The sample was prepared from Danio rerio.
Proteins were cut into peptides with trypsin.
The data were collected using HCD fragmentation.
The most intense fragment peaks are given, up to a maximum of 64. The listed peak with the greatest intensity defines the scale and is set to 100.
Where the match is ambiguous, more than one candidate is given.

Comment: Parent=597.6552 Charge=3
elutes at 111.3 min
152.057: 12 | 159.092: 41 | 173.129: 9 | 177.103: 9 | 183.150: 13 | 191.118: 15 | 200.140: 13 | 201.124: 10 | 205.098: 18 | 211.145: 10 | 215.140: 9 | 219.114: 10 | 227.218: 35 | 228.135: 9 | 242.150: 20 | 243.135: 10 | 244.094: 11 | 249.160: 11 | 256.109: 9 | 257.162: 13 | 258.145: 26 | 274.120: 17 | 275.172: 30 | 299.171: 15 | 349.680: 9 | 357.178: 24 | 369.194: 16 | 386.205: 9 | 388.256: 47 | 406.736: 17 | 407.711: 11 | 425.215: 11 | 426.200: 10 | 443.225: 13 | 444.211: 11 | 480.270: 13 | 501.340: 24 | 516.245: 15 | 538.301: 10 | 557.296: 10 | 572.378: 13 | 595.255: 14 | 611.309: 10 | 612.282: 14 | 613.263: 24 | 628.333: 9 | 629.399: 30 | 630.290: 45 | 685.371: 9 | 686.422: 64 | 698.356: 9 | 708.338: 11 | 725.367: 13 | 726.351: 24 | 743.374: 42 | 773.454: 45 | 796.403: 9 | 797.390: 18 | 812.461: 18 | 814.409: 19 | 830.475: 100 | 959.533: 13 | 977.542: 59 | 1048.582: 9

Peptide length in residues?
17 residues long.

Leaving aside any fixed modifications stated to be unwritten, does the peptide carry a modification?
No modifications to list.

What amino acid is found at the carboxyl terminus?
Residue: lysine (K).

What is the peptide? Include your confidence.
  WSIENIAFGSGGALLQK - 99%

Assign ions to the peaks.
159.092 (imm. W); 173.129 (int SI-CO); 177.103 (int FG-CO); 191.118 (int AF-CO); 200.140 (int NI-CO); 201.124 (int SI); 205.098 (int FG); 215.140 (int IE-CO); 219.114 (int AF); 228.135 (int NI); 242.150 (int LQ); 243.135 (int IE); 244.094 (int EN); 256.109 (b2-H2O); 257.162 (y2-H2O); 258.145 (y2-NH3); 274.120 (b2); 275.172 (y2); 299.171 (int NIA); 357.178 (int IEN); 369.194 (b3-H2O); 388.256 (y3); 406.736 (y9-H2O++); 444.211 (int SIEN); 480.270 (y10-H2O++); 501.340 (y4); 516.245 (b4); 572.378 (y5); 612.282 (b5-H2O); 613.263 (b5-NH3); 629.399 (y6); 630.290 (b5); 686.422 (y7); 725.367 (b6-H2O); 726.351 (b6-NH3); 743.374 (b6); 773.454 (y8); 796.403 (b7-H2O); 797.390 (b7-NH3); 812.461 (y9-H2O); 814.409 (b7); 830.475 (y9); 959.533 (y10-H2O); 977.542 (y10); 1048.582 (y11)

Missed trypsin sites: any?
Missed cleavages: none.

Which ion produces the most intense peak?
m/z 830.475 represents y9, namely the last 9 residues (GSGGALLQK), charge 1+.

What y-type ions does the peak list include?
y2, y3, y4, y5, y6, y7, y8, y9, y10 and y11.